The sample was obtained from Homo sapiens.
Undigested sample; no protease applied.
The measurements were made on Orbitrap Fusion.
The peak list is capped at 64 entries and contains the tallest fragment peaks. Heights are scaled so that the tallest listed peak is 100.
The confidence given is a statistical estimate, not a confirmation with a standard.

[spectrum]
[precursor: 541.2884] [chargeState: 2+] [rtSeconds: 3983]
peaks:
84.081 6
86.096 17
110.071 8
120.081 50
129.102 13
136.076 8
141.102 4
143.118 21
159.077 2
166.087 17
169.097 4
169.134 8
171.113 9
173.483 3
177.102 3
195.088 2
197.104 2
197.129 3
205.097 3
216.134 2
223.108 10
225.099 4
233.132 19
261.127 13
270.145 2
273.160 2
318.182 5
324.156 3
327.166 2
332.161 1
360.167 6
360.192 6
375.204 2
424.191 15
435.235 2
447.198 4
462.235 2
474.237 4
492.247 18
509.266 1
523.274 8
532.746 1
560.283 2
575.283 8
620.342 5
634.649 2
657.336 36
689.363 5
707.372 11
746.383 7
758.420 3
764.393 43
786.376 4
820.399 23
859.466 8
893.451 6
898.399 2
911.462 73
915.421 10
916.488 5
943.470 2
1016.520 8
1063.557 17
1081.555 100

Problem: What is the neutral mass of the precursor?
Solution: 1080.562 Da, found by subtracting 1.00728 from the m/z and multiplying the difference by 2.

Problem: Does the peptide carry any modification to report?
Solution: No.

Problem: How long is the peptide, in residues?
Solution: It contains 11 residues.

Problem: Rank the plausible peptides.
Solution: GLFGSKPATGF - high, 99%

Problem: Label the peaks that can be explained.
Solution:
| m/z | ion |
|---|---|
| 166.087 | y(1) |
| 223.108 | y(2) |
| 324.156 | y(3) |
| 492.247 | y(5) |
| 620.342 | y(6) |
| 707.372 | y(7) |
| 764.393 | y(8) |
| 911.462 | y(9) |
| 171.113 | b(2) |
| 318.182 | b(3) |
| 375.204 | b(4) |
| 462.235 | b(5) |
| 758.420 | b(8) |
| 859.466 | b(9) |
| 916.488 | b(10) |
| 205.097 | y(2)-H2O |
| 474.237 | y(5)-H2O |
| 689.363 | y(7)-H2O |
| 746.383 | y(8)-H2O |
| 893.451 | y(9)-H2O |
| 143.118 | a(2) |
| 141.102 | internal-PA-CO |
| 159.077 | internal-TG |
| 169.097 | internal-PA |
| 216.134 | internal-SK |
| 270.145 | internal-PAT |
| 327.166 | internal-PATG |
| 84.081 | immonium K-NH3 |
| 86.096 | immonium L/I |
| 120.081 | immonium F |
Probably mixed in: M[Oxidation]LYPLSHGF, 2+, precursor 540.76. Ions: b(2) 261.127, y(3) 360.167, b(3) 424.191, y(4) 447.198, y(5) 560.283, y(6) 657.336, y(7) 820.399